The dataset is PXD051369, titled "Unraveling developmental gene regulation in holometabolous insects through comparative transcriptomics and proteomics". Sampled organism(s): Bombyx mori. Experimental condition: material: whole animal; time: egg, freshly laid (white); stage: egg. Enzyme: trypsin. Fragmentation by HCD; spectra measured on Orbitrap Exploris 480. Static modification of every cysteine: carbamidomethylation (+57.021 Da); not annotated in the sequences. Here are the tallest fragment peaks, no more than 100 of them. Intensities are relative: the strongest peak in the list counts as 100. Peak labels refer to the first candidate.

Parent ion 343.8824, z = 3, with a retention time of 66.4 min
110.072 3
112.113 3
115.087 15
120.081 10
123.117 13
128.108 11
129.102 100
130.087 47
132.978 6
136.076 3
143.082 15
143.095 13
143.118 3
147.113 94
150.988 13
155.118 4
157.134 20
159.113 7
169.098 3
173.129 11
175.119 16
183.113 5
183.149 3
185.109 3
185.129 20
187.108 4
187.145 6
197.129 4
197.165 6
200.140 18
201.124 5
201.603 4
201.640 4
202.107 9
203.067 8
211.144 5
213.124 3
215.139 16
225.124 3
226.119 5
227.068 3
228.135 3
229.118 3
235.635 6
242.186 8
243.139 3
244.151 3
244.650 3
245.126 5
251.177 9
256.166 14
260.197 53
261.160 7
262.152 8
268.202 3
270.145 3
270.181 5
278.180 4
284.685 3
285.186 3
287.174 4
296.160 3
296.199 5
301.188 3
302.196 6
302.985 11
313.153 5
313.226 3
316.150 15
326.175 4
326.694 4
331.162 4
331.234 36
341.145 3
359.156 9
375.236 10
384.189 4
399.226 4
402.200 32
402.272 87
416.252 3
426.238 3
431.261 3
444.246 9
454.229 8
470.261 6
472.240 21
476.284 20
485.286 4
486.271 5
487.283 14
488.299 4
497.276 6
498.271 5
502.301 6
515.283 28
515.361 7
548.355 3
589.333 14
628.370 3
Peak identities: {"y1": 147.11, "y2": 260.20, "y3": 331.23, "y4": 402.27, "y4^2": 201.64, "y5": 515.36, "b2": 200.14, "b3": 287.17, "b4": 402.20, "b4^2": 201.60, "b5": 515.28, "b6": 628.37, "y1-H2O": 129.10, "y1-NH3": 130.09, "y2-H2O": 242.19, "y3-H2O": 313.23, "b2-NH3": 183.11, "b3-NH3": 270.15, "b4-H2O": 384.19, "b5-H2O": 497.28, "int LAA": 256.17, "int KSD-H2O": 313.15, "int SDL": 316.15, "int KSD": 331.16, "int KSDL": 444.25}
Ranking: {"AKSDLLAALK": "99%"}
Calculated mass: 1028.6230 Da | Intensity explained: 54% | Bond coverage: 8 of 9 | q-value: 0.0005 | Order not shown by the fragments: A1-K2